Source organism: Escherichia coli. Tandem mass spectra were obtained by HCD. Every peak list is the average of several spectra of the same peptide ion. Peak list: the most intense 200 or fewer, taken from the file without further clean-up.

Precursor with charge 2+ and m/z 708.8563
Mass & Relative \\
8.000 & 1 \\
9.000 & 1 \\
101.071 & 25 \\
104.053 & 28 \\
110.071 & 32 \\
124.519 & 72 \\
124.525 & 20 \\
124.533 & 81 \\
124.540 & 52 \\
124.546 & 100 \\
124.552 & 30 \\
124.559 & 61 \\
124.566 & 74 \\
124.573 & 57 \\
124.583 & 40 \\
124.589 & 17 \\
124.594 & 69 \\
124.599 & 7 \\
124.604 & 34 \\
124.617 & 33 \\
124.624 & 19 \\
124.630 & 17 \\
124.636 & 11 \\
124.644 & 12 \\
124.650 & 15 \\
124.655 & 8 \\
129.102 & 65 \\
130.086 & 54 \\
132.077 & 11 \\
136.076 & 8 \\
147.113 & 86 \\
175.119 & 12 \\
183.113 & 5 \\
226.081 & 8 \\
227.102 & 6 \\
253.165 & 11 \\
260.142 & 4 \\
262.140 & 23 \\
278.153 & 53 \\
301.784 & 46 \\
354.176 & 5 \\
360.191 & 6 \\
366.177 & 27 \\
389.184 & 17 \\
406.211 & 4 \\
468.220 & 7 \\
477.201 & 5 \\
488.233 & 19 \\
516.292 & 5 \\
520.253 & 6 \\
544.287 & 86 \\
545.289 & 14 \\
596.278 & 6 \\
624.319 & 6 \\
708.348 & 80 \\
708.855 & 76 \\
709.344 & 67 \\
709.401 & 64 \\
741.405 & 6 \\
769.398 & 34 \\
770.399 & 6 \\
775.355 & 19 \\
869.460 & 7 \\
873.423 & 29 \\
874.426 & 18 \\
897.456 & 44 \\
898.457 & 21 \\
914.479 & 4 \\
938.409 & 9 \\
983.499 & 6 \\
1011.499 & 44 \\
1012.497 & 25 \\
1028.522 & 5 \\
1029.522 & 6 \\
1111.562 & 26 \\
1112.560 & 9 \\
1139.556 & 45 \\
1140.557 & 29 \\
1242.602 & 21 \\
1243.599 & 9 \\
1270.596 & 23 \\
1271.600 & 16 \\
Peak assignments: 147.11 y1, 278.15 y2, 406.21 y3, 520.25 y4, 873.42 y8, 1029.52 y9, 544.29 b4, 769.40 b7, 897.46 b8, 1011.50 b9, 1139.56 b10, 1270.60 b11, 129.10 y1-H2O, 130.09 y1-NH3, 260.14 y2-H2O, 389.18 y3-NH3, 624.32 b5-NH3, 516.29 a4, 741.41 a7, 869.46 a8, 983.50 a9, 1111.56 a10, 1242.60 a11, 708.86 precursor^2+, 354.18 internal PGAQ, 468.22 internal PGAQN, 596.28 internal PGAQNQ, 101.07 imm(Q), 104.05 imm(M), 136.08 imm(Y), 545.29 b4 iso1, 770.40 b7 iso1, 874.43 y8 iso1, 898.46 b8 iso1, 1012.50 b9 iso1, 1112.56 a10 iso1, 1140.56 b10 iso1, 1243.60 a11 iso1, 1271.60 b11 iso1
Peptide: Q(-17.03)YIRPGAQNQMK
How sure: firm
PTMs: cyclisation to pyroglutamate on Q1
Chemical formula: C61H97N19O18S
Bond coverage: 7 of 11